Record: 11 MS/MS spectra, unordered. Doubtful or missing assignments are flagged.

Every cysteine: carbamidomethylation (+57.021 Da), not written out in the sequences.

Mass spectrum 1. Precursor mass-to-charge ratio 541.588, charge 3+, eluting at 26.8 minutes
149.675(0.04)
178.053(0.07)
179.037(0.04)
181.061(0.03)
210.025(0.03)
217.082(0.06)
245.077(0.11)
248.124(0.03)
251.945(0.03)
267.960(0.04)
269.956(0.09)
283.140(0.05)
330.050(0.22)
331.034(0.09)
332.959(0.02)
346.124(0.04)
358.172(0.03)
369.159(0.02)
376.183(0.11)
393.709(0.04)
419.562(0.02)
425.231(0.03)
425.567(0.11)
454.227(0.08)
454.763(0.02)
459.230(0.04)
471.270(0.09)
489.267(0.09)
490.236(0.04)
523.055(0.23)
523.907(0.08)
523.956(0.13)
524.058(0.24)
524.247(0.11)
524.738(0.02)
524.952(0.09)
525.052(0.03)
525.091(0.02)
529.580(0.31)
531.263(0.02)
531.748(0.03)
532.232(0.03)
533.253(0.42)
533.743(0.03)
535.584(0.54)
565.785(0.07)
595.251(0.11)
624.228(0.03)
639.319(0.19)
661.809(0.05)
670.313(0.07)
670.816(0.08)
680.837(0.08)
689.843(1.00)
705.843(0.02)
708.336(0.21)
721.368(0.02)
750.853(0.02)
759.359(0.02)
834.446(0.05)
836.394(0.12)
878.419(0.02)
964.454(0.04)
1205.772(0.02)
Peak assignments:
- 393.709: y7++
- 459.230: y8++
- 565.785: y10++
- 639.319: y11++
- 689.843: y12++
- 245.077: b2
- 346.124: b3
- 680.837: y12-H2O++
- 217.082: a2
- 535.584: precursor-H2O+++
Leading candidate: DETFNVMSTSHLNK
Confidence: 90%

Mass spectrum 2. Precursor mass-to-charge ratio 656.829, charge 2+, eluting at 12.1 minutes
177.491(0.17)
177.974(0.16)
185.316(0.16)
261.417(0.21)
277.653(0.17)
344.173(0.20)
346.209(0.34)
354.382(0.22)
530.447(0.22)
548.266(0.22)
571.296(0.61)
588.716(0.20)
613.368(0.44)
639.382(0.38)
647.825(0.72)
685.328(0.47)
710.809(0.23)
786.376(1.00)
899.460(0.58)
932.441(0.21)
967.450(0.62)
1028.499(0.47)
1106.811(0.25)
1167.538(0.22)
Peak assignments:
- 346.209: y3
- 548.266: y5
- 685.328: y6
- 786.376: y7
- 899.460: y8
- 1028.499: y9
- 571.296: y10++
- 967.450: b9
- 647.825: precursor-H2O++
Leading candidate: GNIEITHSDAQK
Confidence: 99%

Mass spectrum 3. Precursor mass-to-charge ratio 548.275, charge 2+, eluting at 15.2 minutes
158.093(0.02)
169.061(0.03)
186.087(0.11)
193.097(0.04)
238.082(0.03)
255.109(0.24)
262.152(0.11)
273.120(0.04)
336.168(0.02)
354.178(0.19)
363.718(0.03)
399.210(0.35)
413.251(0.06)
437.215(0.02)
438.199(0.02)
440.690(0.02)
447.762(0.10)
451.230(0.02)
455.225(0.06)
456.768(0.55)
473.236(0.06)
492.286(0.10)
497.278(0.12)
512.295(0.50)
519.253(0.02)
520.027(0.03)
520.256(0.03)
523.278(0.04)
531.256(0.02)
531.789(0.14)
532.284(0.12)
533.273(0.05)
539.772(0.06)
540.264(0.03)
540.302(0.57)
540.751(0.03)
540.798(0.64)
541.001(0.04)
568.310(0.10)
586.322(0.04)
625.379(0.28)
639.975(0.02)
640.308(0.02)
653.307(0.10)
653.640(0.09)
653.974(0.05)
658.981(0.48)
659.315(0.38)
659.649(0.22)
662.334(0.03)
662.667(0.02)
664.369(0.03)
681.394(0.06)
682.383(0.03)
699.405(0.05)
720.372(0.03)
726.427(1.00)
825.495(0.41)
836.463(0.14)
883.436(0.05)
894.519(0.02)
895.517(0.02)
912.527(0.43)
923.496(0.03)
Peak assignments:
- 519.253: y4
- 158.093: y1-NH3
- 539.772: precursor-NH3++
Leading candidate: VNYTVENTR
Confidence: 60%

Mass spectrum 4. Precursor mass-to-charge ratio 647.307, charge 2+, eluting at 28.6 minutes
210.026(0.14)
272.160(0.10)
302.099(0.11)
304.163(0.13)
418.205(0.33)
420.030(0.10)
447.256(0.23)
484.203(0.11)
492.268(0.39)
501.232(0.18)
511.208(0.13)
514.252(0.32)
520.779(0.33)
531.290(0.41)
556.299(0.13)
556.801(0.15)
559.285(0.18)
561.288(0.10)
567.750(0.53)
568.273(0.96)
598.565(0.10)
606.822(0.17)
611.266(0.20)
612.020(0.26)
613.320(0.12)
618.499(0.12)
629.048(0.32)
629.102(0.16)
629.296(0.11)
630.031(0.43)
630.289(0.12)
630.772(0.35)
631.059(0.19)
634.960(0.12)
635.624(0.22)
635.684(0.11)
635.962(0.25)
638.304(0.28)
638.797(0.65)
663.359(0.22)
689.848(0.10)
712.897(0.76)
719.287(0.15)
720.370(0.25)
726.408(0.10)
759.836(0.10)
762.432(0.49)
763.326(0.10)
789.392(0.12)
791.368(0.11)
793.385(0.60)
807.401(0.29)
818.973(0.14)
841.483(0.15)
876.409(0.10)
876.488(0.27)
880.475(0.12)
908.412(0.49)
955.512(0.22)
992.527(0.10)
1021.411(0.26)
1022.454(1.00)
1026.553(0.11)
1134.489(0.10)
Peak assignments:
- 304.163: y2
- 418.205: y3
- 531.290: y4
- 793.385: y6
- 908.412: y7
- 1022.454: y8
- 568.273: y9++
- 272.160: b3
- 501.232: b5
- 763.326: b7
- 876.409: b8
- 629.296: y5-NH3
- 484.203: b5-NH3
- 630.289: b6-H2O
- 638.304: precursor-H2O++
- 638.797: precursor-NH3++
Leading candidate: SAINDFDLNER
Confidence: 99%

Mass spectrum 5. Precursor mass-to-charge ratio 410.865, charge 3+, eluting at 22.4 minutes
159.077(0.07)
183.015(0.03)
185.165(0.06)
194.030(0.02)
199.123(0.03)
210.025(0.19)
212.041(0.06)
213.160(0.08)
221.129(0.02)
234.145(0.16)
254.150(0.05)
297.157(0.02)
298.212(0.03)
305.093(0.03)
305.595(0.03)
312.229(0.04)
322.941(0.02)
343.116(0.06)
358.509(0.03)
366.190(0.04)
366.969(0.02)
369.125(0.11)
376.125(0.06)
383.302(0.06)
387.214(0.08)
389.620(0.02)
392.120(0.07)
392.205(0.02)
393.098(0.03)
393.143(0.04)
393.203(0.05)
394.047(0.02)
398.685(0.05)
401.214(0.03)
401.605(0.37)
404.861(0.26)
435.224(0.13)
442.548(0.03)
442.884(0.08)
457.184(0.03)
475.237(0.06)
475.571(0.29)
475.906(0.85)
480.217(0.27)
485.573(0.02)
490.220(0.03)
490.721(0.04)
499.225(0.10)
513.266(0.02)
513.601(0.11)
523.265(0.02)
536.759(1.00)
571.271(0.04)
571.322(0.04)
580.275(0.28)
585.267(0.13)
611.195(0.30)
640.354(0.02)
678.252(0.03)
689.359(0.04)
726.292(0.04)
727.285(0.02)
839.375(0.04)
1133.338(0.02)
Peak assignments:
- 234.145: y2
- 398.685: y6++
- 480.217: y7++
- 536.759: y8++
- 580.275: y9++
- 159.077: b2
- 435.224: b4
- 499.225: b8++
- 571.271: y9-H2O++
- 254.150: b3-H2O
- 490.220: b8-H2O++
- 404.861: precursor-H2O+++
- 490.721: b8-H2O++ 13C
Leading candidate: ASLYYHFDSK
Confidence: 99%

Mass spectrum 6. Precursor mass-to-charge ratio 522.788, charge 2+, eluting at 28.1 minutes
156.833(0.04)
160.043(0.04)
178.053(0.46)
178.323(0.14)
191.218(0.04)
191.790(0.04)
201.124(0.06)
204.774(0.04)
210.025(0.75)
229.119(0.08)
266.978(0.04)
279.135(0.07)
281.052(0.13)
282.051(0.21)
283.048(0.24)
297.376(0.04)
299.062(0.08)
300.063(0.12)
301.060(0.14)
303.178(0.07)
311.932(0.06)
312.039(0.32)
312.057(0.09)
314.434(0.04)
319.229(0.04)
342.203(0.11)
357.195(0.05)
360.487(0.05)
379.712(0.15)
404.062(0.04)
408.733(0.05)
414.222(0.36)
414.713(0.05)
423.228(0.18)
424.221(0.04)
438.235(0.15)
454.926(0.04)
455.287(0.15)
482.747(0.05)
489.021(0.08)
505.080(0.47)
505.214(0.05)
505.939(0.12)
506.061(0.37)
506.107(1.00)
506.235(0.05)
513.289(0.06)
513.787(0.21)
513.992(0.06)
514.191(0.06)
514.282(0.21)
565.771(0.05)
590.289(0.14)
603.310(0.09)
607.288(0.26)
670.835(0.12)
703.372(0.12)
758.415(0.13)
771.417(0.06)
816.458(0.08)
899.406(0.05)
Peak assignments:
- 303.178: y3
- 590.289: y6
- 703.372: y7
- 816.458: y8
- 408.733: y8++
- 229.119: b2
- 342.203: b3
- 455.287: b4
- 201.124: a2
- 513.787: precursor-H2O++
Leading candidate: DIIIATDAGR
Confidence: 90%

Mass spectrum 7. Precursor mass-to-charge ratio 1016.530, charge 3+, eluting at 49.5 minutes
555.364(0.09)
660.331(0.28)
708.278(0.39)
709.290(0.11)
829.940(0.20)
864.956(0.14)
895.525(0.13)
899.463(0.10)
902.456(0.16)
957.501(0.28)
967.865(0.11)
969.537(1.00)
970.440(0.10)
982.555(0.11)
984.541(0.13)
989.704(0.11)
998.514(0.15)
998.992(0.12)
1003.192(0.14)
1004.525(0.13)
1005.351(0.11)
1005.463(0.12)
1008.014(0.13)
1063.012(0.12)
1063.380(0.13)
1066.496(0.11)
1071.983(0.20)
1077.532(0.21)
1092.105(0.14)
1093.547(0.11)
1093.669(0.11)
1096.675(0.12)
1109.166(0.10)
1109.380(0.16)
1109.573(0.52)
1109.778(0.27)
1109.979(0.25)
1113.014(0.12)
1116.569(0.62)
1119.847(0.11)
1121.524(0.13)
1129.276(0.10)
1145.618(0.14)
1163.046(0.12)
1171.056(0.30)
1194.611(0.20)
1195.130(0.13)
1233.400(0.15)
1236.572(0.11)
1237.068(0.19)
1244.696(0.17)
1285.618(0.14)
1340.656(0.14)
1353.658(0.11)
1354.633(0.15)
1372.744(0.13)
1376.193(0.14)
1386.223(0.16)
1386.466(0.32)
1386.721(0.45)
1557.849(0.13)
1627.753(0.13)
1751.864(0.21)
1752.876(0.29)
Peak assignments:
- 660.331: y5
- 969.537: y8
- 1116.569: y9
- 902.456: y16++
- 895.525: b9
- 982.555: b10
- 1145.618: b11
- 1244.696: b12
- 1372.744: b13
- 1557.849: b15
Leading candidate: LAIAPTQSISYVQNATSSVM[Oxidation]PIVDQIER
Confidence: 90%

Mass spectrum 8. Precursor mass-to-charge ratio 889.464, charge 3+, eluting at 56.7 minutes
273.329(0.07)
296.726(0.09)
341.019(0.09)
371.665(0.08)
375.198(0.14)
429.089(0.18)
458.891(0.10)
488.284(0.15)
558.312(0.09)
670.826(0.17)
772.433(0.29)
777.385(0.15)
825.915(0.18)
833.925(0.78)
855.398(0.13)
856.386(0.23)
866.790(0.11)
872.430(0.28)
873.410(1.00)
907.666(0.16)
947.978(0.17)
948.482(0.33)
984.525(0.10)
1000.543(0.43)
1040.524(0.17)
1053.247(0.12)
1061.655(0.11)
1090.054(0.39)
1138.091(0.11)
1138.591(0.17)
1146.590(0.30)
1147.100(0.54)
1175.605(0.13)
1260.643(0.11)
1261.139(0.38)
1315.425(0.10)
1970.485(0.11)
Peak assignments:
- 375.198: y4
- 488.284: y5
- 772.433: y8
- 1000.543: y10
- 670.826: b11++
- 777.385: b13++
- 833.925: b14++
- 947.978: b16++
- 1040.524: b18++
- 1090.054: b19++
- 1146.590: b20++
- 1260.643: b23++
- 1147.100: y21-NH3++
- 1138.091: b20-NH3++
- 948.482: b16++ 13C
- 1138.591: b20-NH3++ 13C
Leading candidate: NEIEHLTFNEIVNIIDGQVLGGNK
Confidence: 90%

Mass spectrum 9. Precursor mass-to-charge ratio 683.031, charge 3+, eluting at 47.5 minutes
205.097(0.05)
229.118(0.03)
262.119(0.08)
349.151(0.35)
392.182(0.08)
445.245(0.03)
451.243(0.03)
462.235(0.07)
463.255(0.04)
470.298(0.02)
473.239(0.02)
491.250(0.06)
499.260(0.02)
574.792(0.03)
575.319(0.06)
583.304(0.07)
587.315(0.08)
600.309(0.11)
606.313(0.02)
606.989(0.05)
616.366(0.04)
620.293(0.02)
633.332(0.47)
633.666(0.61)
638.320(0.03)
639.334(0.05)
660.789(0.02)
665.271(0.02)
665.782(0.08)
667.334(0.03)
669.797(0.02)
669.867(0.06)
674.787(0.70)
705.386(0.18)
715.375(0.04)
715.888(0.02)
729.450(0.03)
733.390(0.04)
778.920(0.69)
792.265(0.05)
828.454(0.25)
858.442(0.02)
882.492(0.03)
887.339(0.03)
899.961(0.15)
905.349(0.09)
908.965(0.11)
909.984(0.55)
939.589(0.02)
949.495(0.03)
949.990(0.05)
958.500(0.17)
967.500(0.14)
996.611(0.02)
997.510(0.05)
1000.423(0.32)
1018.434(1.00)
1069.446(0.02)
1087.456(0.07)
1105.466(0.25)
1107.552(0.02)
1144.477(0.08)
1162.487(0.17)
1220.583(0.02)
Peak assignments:
- 669.867: y12++
- 705.386: y13++
- 778.920: y14++
- 828.454: y15++
- 909.984: y16++
- 606.989: y16+++
- 967.500: y17++
- 229.118: b2
- 392.182: b3
- 491.250: b4
- 638.320: b5
- 958.500: y17-H2O++
- 473.239: b4-H2O
- 463.255: a4
Leading candidate: IDYVFADELLSHVSPTIK
Confidence: 90%

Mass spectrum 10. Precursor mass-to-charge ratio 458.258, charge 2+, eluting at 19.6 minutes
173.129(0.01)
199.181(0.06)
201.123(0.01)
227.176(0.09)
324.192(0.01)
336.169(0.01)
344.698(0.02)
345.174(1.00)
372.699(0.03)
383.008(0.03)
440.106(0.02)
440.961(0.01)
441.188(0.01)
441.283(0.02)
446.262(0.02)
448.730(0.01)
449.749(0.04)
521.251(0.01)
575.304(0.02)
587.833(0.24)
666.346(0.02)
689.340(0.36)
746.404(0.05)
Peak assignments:
- 521.251: y5
- 689.340: y7
- 345.174: y7++
- 227.176: b2
- 336.169: y7-H2O++
- 199.181: a2
- 449.749: precursor-NH3++
Leading candidate: LIPAGTGMR
Confidence: 85%

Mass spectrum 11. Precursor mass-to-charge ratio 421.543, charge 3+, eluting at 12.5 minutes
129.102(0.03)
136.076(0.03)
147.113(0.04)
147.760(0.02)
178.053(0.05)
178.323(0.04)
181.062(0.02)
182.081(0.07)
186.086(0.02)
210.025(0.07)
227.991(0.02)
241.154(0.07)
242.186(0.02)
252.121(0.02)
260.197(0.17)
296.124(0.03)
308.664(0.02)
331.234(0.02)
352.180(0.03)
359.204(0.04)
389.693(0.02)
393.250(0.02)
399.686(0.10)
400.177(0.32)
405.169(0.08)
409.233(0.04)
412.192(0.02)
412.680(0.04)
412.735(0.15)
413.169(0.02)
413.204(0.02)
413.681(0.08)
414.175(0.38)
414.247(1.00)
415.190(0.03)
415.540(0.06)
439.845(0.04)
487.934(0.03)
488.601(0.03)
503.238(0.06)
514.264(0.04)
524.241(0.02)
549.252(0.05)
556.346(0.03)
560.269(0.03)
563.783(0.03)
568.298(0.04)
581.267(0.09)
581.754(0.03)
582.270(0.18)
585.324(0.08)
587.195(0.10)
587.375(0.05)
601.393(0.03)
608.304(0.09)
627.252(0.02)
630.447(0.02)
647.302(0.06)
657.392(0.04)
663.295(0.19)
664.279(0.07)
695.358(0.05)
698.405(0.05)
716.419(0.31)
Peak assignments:
- 147.113: y1
- 560.269: y4
- 647.302: y5
- 503.238: b4
- 252.121: b4++
- 308.664: b5++
- 352.180: b6++
- 129.102: y1-H2O
- 415.540: precursor-H2O+++
- 136.076: Imm-Y
Leading candidate: HVEHLSSYYK
Confidence: 90%

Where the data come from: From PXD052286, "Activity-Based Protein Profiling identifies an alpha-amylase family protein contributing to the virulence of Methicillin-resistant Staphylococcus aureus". This one is from Staphylococcus aureus. Sample details: strain: USA300 JE2; material: cells; medium: tryptic soy agar with 100 mM MgCl2; time: 24 h growth; extract: streptavidin enrichment of probe-labelled proteins. Digestion was done with trypsin. MS2 spectra: CID, acquired on LTQ Orbitrap.